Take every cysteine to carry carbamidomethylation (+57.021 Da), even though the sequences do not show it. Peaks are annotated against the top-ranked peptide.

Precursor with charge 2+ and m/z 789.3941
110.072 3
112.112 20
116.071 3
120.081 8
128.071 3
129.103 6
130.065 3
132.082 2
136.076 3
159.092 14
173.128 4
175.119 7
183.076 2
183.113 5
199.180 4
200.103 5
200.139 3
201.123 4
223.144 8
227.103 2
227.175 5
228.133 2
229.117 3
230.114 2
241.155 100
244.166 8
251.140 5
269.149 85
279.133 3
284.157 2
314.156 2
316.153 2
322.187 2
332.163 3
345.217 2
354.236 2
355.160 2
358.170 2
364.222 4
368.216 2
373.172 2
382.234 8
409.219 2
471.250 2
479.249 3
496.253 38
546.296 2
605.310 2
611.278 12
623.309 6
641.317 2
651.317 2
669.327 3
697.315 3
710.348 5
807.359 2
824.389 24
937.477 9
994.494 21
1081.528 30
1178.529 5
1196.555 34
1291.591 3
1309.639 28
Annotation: y1 +R = 175.12; y2 +F = 322.19; y3 +S = 409.22; y4 +S = 496.25; y5 +D = 611.28; y6 +V = 710.35; y7 +N = 824.39; y8 +I = 937.48; y9 +G = 994.49; y10 +S = 1081.53; y11 +D = 1196.56; y12 +L = 1309.64; b2 +[Delta:H(2)C(2)]-EL = 269.15; b3 +L = 382.23; b6 +DSG = 641.32; y7-NH3 = 807.36; b2-H2O = 251.14; b3-H2O = 364.22; b4-H2O = 479.25; b6-H2O = 623.31; a1 = 128.07; a2 = 241.16; a3 = 354.24; int. LL-CO = 199.18; int. IN-CO = 200.14; int. LD-CO = 201.12; int. LL = 227.18; int. IN = 228.13; int. LD = 229.12; int. LDS = 316.15; int. LDSG = 373.17; imm F = 120.08
Best hit: [Delta:H(2)C(2)]-ELLDSGINVDSSFR
ID confidence: fair, 80%
Close rivals: none of these - speculative, 20%
Precursor neutral mass: 1576.774 Da

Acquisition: This one is from Mus musculus. The study asks how the mitochondrial scaffold protein ASZ1 organises pachytene piRNA biogenesis. ASZ1 was immunoprecipitated from adult wild-type mouse testes, with rabbit IgG as the control, and co-purifying proteins were identified by mass spectrometry. The sample: material: testis; genotype: wild type; time: adult; extract: immunoprecipitate. Enzyme: trypsin. The data come from Q Exactive. Processing: isotope clusters collapsed and converted to charge 1; other peaks left as measured.